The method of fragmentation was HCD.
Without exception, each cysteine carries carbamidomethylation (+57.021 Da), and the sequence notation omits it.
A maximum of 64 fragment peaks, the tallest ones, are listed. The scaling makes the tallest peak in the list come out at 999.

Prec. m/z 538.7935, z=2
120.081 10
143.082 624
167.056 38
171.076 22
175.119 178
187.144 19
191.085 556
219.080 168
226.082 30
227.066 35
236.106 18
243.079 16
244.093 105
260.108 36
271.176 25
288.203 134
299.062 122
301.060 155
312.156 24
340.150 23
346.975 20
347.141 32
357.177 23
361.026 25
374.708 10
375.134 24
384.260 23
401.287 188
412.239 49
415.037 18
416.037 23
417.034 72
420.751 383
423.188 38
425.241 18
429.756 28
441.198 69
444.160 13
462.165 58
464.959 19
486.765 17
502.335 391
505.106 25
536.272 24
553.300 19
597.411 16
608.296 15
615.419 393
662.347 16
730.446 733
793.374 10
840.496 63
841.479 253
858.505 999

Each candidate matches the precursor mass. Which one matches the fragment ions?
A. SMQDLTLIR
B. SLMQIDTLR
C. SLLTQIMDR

(A)
Per candidate, the matched b and y ions number 11 for A, 2 for B and 1 for C.

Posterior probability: 99%
Matched peaks: 175.119 y1 | 288.203 y2 | 401.287 y3 | 502.335 y4 | 615.419 y5 | 730.446 y6 | 858.505 y7 | 429.756 y7++ | 219.080 b2 | 347.141 b3 | 462.165 b4 | 271.176 y2-NH3 | 384.260 y3-NH3 | 597.411 y5-H2O | 840.496 y7-H2O | 841.479 y7-NH3 | 420.751 y7-H2O++ | 486.765 y8-NH3++ | 444.160 b4-H2O | 191.085 a2 | 244.093 internal QD | 260.108 internal MQ | 357.177 internal QDL | 375.134 internal MQD